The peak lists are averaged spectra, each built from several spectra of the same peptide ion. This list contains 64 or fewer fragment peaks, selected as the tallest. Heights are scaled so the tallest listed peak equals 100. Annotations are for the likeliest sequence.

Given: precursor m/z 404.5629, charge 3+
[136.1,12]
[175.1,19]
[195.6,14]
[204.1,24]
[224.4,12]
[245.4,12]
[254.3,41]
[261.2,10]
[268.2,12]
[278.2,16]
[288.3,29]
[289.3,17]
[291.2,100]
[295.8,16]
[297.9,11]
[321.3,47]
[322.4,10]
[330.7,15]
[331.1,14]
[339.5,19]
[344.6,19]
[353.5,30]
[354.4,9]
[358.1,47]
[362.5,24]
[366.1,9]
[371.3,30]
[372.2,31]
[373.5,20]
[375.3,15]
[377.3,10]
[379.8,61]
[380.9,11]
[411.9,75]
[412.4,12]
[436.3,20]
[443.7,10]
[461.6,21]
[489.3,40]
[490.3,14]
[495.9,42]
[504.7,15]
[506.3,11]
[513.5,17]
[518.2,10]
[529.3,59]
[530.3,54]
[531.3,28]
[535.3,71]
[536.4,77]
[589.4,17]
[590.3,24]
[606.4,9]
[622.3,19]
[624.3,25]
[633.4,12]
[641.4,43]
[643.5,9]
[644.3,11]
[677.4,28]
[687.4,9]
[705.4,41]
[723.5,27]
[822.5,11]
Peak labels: y2 204.1; y3 291.2; y4 2+ 195.6; y5 489.3; y6 590.3; y6 2+ 295.8; y7 677.4; b5 535.3; b5 2+ 268.2; b6 622.3; b8 822.5; b8 2+ 411.9; b10-H2O 2+ 495.9; b4 or y9-H2O 2+ 436.3; b10 2+ or y10-H2O 2+ 504.7; y5 isotope 490.3
Suggested sequence: NAHLVSTVVSGK (prob. 0.99)
Calculated monoisotopic mass: 1210.6670 Da | Share of listed intensity explained: 32% | Bond coverage: 6 of 11 | Source protein: Protein YhgF (yhgF, P46837) | Protein positions: 187-198

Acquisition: Taxonomy: Escherichia coli. Ion dissociation was performed by CID. MS2 resolution: low (0.5 m/z tolerance).